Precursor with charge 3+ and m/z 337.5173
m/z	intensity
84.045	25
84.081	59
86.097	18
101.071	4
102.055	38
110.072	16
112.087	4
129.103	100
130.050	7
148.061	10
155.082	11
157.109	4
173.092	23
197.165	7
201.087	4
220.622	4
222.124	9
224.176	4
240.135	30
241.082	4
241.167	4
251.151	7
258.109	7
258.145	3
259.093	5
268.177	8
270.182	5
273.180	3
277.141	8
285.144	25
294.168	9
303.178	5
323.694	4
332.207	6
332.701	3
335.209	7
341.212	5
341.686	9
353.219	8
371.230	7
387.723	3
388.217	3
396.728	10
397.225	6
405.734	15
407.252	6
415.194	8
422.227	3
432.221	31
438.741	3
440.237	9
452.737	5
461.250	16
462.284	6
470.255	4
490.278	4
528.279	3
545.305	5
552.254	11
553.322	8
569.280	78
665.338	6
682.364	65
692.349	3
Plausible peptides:
  AEKLHRQE (very strong)
Modifications: none
Calculated mass: 1009.5305 Da
Precursor error: -0.4 ppm
Explained intensity: 70%
Bonds covered: 6 of 7
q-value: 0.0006
Species: Homo sapiens
Peak assignments:
84.045	25	imm. E-H2O
84.081	59	imm. K-NH3
86.097	18	imm. L/I
101.071	4	imm. Q
102.055	38	imm. E
110.072	16	imm. H
112.087	4	imm. R-NH3
129.103	100	?
130.050	7	y1-H2O
148.061	10	y1
155.082	11	?
157.109	4	?
173.092	23	a2
197.165	7	?
201.087	4	b2
220.622	4	?
222.124	9	?
224.176	4	?
240.135	30	internal-EK-H2O
241.082	4	?
241.167	4	?
251.151	7	internal-LH
258.109	7	y2-H2O
258.145	3	internal-EK
259.093	5	y2-NH3
268.177	8	?
270.182	5	?
273.180	3	?
277.141	8	?
285.144	25	y4^2
294.168	9	internal-HR
303.178	5	?
323.694	4	?
332.207	6	?
332.701	3	?
335.209	7	?
341.212	5	?
341.686	9	y5^2
353.219	8	internal-EKL-H2O
371.230	7	internal-EKL
387.723	3	?
388.217	3	?
396.728	10	y6-H2O^2
397.225	6	y6-NH3^2
405.734	15	y6^2
407.252	6	internal-LHR
415.194	8	y3-NH3
422.227	3	internal-HRQ
432.221	31	y3
438.741	3	?
440.237	9	?
452.737	5	?
461.250	16	y7-H2O^2
462.284	6	?
470.255	4	y7^2
490.278	4	?
528.279	3	?
545.305	5	?
552.254	11	y4-NH3
553.322	8	?
569.280	78	y4
665.338	6	y5-NH3
682.364	65	y5
692.349	3	?

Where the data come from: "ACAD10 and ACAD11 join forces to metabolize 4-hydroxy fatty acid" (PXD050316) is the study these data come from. Sampled organism(s): Homo sapiens. Sample details: material: cell lysate affinity pull-down; extract: anti-HA pull-down. Proteins were digested with Glu-C. Fragmentation was carried out by HCD, with Orbitrap Fusion Lumos as the instrument.